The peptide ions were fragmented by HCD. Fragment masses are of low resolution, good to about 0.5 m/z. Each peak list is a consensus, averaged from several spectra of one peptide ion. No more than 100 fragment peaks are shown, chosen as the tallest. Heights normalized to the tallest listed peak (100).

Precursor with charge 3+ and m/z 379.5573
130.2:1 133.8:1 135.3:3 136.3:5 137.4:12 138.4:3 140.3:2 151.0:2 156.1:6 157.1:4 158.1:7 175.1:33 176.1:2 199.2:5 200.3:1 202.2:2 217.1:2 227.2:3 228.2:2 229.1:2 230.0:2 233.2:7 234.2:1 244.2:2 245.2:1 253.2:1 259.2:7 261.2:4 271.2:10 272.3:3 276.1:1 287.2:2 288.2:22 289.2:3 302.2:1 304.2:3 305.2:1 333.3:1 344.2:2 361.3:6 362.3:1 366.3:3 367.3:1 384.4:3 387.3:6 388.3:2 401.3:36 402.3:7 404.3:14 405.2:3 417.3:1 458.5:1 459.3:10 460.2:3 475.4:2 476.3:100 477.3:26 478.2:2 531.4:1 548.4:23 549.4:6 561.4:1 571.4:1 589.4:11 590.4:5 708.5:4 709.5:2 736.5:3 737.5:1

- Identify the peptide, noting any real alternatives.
  RFGDIFLLR
Confidence in the match: near certain
Runners-up: none close

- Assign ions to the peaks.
  y1 +R	175.1
y2 +L	288.2
y3 +L	401.3
y4 +F	548.4
b2 +RF	304.2
b3 +G	361.3
b4 +D	476.3
b5 +I	589.4
b6 +F	736.5
y2-17	271.2
y3-17	384.4
b2-17	287.2
b4-17	459.3
b3 isotope	362.3
y3 isotope	402.3
b4-17 isotope	460.2
b4 isotope	477.3
y4 isotope	549.4
b5 isotope	590.4
b6 isotope	737.5

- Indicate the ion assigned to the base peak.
  m/z 476.3: b4, the first 4 residues (RFGD), charge 1+.

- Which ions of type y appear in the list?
  y1, y2, y3 and y4.